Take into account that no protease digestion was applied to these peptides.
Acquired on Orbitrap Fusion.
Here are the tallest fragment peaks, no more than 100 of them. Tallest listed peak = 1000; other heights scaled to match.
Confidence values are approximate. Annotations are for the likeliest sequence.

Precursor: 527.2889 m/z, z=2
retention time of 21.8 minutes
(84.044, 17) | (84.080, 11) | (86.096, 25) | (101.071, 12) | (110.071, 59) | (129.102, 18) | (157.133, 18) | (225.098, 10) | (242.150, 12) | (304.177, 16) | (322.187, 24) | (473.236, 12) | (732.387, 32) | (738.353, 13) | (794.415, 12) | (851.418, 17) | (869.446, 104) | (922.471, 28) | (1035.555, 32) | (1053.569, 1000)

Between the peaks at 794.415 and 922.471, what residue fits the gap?
Observed difference: 128.056. Matching residue: glutamine (Q). Residue mass: 128.059.

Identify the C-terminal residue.
Leucine or isoleucine, written L/I.

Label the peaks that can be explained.
mz,ion
84.04,immonium E-H2O
84.08,immonium K-NH3
86.10,immonium L/I
101.07,immonium Q
110.07,immonium H
157.13,a2
242.15,y2-H2O
304.18,b3-H2O
322.19,b3
473.24,int SEKQ
732.39,y6
794.42,b7
869.45,y7
922.47,b8
1053.57,parent

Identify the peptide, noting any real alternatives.
ALHSEKQQI
Match probability: 0.99

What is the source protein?
Protein diaphanous homolog 1 (DIAPH1, O60610), residues 522 to 530.

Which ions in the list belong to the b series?
b3, b7 and b8.

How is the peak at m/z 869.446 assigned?
The identity of the m/z 869.446 peak is y7: the last 7 residues (HSEKQQI), charge 1+.